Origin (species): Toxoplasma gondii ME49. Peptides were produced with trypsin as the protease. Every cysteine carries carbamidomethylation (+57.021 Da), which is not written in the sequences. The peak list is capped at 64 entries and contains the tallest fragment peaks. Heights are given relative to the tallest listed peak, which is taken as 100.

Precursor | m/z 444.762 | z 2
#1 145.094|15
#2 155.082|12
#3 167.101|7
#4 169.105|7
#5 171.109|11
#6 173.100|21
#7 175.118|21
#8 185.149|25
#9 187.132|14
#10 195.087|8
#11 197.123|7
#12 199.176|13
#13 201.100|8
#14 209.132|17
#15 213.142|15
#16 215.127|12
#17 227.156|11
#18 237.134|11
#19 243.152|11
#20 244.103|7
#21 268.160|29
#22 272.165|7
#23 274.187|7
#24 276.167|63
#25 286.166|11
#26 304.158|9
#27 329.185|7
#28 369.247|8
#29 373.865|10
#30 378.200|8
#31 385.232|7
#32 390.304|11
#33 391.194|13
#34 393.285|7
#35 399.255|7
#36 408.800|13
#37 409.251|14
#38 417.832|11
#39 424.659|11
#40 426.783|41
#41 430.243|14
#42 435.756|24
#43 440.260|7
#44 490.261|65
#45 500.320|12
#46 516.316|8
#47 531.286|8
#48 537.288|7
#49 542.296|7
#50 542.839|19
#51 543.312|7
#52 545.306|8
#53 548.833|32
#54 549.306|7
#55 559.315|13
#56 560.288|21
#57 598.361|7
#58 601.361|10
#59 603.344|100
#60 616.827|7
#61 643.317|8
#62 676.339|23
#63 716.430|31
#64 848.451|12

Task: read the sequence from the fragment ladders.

The 2+ precursor at m/z 444.762 corresponds to a neutral mass of 887.509 Da.

Stepping through the y ions from the C-terminus, beginning from water plus a proton (19.018):
y1 175.118: +156.100 = R
y2 276.167: +101.049 = T
y3 391.194: +115.027 = D
y4 490.261: +99.067 = V
y5 603.344: +113.083 = L/I
y6 716.430: +113.086 = L/I
MH+ minus the last y ion: 172.09 = a gap that may be A + T (this step gives no order)

Together the steps give <gap 172.09>LLVDTR, with each open stretch written as its mass. L stands for leucine or isoleucine, which have the same mass.

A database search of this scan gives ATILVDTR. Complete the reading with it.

AT accounts for the 172.09 gap (calc. 172.085).
Its calculated mass is 887.508 Da, and the precursor gives 887.509.

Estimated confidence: high
Marked peaks: 155.082 [b2-H2O], 175.118 [y1], 268.160 [b3-H2O], 276.167 [y2], 391.194 [y3], 399.255 [b4], 435.756 [precursor-H2O 2+], 490.261 [y4], 603.344 [y5], 716.430 [y6]